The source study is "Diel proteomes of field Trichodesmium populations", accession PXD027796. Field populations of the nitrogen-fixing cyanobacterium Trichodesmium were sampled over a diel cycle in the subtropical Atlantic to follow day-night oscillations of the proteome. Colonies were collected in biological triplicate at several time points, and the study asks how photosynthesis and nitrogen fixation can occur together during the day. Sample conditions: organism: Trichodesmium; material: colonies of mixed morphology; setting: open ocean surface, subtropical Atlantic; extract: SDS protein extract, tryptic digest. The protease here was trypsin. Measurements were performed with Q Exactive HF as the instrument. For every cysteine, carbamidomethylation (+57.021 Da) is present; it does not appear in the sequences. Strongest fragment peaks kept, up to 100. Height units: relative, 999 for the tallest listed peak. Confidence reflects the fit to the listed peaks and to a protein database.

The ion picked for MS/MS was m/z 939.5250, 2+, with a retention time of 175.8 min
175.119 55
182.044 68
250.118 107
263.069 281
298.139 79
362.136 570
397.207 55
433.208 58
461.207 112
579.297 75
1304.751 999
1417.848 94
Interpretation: DM(ox)VVIPYKDSLLLLSR (90%)
Cleavages seen: 5 of 15 | Observed mass: 1877.035 Da | Order taken from the database: D1-M2, P6-S15
Annotation: y1 175.119, b2 263.069, b3-CH4SO 298.139, b3 362.136, b4-CH4SO 397.207, a4 433.208, b4 461.207, y11 1304.751, y12 1417.848